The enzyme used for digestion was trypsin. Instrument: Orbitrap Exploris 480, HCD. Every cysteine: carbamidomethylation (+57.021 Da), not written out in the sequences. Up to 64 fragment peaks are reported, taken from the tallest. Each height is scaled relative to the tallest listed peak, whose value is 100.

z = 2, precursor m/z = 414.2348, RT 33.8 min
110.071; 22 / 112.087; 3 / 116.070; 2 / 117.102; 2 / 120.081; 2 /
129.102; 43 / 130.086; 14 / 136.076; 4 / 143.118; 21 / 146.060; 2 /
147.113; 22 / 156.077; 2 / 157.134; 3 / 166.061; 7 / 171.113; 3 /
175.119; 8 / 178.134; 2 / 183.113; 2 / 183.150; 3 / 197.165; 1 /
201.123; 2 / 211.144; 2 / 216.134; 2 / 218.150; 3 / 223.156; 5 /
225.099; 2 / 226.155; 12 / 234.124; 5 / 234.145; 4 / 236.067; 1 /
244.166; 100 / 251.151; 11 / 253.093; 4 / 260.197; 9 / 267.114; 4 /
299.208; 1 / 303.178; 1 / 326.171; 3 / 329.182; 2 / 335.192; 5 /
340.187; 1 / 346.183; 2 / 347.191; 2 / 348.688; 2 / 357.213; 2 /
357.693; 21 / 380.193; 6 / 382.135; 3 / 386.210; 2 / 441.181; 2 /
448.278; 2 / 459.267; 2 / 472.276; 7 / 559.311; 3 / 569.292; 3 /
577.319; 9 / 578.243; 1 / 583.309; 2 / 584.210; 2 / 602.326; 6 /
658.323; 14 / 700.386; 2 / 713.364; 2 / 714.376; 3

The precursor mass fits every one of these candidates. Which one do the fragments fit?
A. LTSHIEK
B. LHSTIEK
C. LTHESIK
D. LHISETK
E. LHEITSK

LHEITSK, choice E. Looking at matched b and y ions, we get 3 for A, 5 for B, 4 for C, 5 for D and 9 for E.

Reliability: firm
Matched peaks:
110.071	imm H
129.102	y1-H2O
130.086	y1-NH3
147.113	y1
216.134	y2-H2O
223.156	a2
234.145	y2
251.151	b2
335.192	y3
348.688	y6-H2O^2+
357.693	y6^2+
380.193	b3
448.278	y4
559.311	y5-H2O
577.319	y5
714.376	y6